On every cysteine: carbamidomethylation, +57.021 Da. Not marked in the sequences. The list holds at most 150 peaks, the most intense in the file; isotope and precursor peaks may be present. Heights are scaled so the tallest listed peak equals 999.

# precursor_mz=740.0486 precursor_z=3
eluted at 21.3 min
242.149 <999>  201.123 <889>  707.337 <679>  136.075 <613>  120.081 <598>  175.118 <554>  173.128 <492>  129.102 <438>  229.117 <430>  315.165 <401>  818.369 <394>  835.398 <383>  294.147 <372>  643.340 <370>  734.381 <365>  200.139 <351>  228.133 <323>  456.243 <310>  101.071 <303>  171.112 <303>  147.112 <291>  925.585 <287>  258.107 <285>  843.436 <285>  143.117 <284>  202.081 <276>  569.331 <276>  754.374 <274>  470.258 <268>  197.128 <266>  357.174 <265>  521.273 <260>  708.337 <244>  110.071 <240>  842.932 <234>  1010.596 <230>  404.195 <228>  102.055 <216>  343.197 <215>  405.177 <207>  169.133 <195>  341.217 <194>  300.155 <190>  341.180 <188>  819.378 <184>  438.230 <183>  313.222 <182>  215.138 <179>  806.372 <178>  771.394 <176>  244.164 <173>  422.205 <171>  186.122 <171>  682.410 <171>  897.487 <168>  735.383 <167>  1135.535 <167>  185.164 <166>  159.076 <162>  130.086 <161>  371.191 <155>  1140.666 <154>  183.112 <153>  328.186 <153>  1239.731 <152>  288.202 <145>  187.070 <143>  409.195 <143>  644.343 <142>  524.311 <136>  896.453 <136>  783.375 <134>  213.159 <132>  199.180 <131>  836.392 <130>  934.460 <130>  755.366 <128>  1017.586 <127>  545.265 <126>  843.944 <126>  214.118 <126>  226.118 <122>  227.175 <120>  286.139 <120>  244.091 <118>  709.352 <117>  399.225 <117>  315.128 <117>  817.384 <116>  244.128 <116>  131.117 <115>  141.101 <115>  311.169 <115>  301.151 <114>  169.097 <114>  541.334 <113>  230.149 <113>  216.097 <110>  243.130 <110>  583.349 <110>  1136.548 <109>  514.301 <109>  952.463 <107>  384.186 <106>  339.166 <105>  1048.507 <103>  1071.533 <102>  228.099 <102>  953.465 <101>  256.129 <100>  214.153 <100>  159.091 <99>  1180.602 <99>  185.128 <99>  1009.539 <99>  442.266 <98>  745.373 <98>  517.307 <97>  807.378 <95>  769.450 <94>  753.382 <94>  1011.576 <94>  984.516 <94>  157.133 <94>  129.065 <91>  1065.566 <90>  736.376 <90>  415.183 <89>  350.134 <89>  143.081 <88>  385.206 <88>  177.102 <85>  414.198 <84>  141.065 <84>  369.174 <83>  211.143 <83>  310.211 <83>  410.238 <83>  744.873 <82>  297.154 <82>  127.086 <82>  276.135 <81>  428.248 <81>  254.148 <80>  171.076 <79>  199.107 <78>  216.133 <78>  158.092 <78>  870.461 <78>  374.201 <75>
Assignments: 147.112 y1 | 294.147 y2 | 422.205 y3 | 521.273 y4 | 707.337 y6 | 835.398 y7 | 934.460 y8 | 1048.507 y9 | 1135.535 y10 | 129.065 b2 | 242.149 b3 | 341.217 b4 | 456.243 b5 | 569.331 b6 | 682.410 b7 | 129.102 y1-H2O | 130.086 y1-NH3 | 230.149 y2-CH4SO | 276.135 y2-H2O | 404.195 y3-H2O | 405.177 y3-NH3 | 643.340 y6-CH4SO | 771.394 y7-CH4SO | 817.384 y7-H2O | 818.369 y7-NH3 | 409.195 y7-H2O²⁺ | 870.461 y8-CH4SO | 1071.533 y10-CH4SO | 438.230 b5-H2O | 101.071 a2 | 214.153 a3 | 313.222 a4 | 428.248 a5 | 541.334 a6 | 226.118 SGV-H2O internal | 244.128 SGV internal | 286.139 GEV internal | 301.151 VSN internal | 315.128 QGE internal | 328.186 LVD internal | 339.166 EVQ-H2O internal | 357.174 EVQ internal | 385.206 GLVD internal | 399.225 DILG internal | 414.198 VQGE internal | 102.055 immonium E | 644.343 y6-CH4SO 13C | 708.337 y6 13C | 819.378 y7-NH3 13C | 1136.548 y10 13C
Likeliest peptide: AGLVDILGTSGVSNVQGEVQM[Oxidation]K, probability 0.99
Molecular formula: C93H160N26O34S
Precursor error: -3.2 ppm
Explained intensity: 38%
Cleavages seen: 15 of 21
Observed mass: 2217.124 Da
Probably mixed in: AADIVLQAAIAAGAPK [z=2] - 143.081 b2 | 244.164 y2 | 258.107 b3 | 371.191 b4 | 470.258 b5 | 769.450 y9 | 1010.596 y11

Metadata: Peptides were generated by digestion with trypsin. Recorded with HCD fragmentation (instrument: Q Exactive HF).